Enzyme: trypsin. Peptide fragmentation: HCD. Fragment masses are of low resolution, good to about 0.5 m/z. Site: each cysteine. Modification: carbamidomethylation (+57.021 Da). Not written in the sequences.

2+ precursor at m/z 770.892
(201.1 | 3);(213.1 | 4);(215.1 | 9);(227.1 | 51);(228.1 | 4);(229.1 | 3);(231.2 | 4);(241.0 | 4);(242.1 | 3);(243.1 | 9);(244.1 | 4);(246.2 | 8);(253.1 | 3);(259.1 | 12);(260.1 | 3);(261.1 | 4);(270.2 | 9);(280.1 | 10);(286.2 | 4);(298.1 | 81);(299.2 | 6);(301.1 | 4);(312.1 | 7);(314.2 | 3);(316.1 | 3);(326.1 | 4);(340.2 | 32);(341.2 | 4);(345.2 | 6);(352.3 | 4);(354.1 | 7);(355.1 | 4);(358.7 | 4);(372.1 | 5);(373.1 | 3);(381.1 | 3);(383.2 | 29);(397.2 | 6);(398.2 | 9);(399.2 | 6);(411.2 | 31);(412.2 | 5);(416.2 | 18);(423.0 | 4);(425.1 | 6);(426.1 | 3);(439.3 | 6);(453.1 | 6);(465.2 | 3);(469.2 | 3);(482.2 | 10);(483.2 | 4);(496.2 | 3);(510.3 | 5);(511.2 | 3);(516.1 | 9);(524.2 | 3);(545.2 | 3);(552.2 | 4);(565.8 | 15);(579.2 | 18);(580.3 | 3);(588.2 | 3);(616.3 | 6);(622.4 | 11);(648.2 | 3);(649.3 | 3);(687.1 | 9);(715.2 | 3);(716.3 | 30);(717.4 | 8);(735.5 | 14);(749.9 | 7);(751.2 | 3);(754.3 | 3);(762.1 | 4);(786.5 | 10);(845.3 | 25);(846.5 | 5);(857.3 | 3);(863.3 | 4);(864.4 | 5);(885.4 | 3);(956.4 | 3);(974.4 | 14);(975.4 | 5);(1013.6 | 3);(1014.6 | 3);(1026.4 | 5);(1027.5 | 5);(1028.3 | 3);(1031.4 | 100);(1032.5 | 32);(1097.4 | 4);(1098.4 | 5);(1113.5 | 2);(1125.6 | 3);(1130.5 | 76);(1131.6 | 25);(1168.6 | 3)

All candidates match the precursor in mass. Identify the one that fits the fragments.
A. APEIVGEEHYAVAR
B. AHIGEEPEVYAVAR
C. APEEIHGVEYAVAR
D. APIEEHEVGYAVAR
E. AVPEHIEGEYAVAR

A fits best. Matched b and y fragment ions: 20 for A, 9 for B, 11 for C, 13 for D and 9 for E.

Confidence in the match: confident
Ions assigned:
ion	m/z
y(2)	246.2
a(3)	270.2
b(3)-H2O	280.1
b(3)	298.1
y(3)	345.2
a(4)	383.2
y(4)-H2O	398.2
b(4)	411.2
b(4)+i	412.2
y(4)	416.2
a(5)	482.2
b(5)	510.3
y(9)(2+)	516.1
y(10)(2+)	565.8
y(5)	579.2
y(5)+i	580.3
y(11)(2+)	622.4
y(12)(2+)	687.1
y(6)	716.3
y(6)+i	717.4
y(13)(2+)	735.5
y(7)	845.3
y(7)+i	846.5
y(8)-H2O	956.4
y(8)	974.4
y(8)+i	975.4
y(9)	1031.4
y(9)+i	1032.5
y(10)-NH3	1113.5
y(10)	1130.5
y(10)+i	1131.6